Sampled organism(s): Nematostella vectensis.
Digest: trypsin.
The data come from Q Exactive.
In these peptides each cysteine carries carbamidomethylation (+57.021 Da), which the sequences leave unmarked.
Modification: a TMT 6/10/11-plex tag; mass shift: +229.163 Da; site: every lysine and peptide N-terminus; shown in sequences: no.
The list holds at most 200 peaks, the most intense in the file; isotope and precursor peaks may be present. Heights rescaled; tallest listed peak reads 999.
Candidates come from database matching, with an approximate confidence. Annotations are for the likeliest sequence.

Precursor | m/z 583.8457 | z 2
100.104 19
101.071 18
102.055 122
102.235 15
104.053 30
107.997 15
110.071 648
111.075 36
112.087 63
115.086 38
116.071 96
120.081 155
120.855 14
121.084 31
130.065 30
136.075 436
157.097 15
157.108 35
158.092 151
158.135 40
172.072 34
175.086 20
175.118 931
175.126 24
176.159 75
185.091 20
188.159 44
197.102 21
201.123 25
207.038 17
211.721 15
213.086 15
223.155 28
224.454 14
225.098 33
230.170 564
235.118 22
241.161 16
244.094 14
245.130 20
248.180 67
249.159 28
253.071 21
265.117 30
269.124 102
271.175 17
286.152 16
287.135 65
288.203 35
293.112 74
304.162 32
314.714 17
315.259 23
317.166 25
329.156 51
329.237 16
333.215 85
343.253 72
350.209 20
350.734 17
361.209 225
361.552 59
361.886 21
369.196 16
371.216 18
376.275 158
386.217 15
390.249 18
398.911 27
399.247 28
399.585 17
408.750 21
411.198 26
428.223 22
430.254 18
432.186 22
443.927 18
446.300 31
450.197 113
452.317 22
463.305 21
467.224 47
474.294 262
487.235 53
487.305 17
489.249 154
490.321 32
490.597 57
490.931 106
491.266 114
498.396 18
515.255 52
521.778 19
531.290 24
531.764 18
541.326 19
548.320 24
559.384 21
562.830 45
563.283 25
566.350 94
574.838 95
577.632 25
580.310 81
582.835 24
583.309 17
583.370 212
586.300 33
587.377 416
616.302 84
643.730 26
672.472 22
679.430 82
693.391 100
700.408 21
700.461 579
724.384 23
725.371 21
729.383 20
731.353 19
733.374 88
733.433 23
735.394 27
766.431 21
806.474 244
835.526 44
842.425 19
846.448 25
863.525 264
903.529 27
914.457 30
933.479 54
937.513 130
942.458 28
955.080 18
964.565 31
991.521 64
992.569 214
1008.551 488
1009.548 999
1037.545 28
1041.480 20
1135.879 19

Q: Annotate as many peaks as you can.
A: 102.055 -> imm. E | 104.053 -> imm. M | 112.087 -> imm. R-NH3 | 136.075 -> imm. Y | 157.108 -> y1-H2O+ | 158.092 -> y1-NH3+ | 175.118 -> y1+ | 230.170 -> tag ion | 265.117 -> int YE-CO | 286.152 -> y2-H2O+ | 287.135 -> y2-NH3+ | 293.112 -> int YE | 304.162 -> y2+ | 333.215 -> a1+ | 361.209 -> b1+ | 446.300 -> a2+ | 450.197 -> y3-NH3+ | 467.224 -> y3+ | 474.294 -> b2+ | 559.384 -> a3+ | 563.283 -> y4-NH3+ | 574.838 -> prec-H2O++ | 580.310 -> y4+ | 587.377 -> b3+ | 693.391 -> y5+ | 700.461 -> b4+ | 806.474 -> y6+ | 835.526 -> a5+ | 863.525 -> b5+ | 964.565 -> a6+ | 992.569 -> b6+

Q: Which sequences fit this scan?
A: MLILYER
Certainty: almost certain

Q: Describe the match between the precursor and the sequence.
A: Calculated m/z 583.8439 implies an error of +3.1 ppm.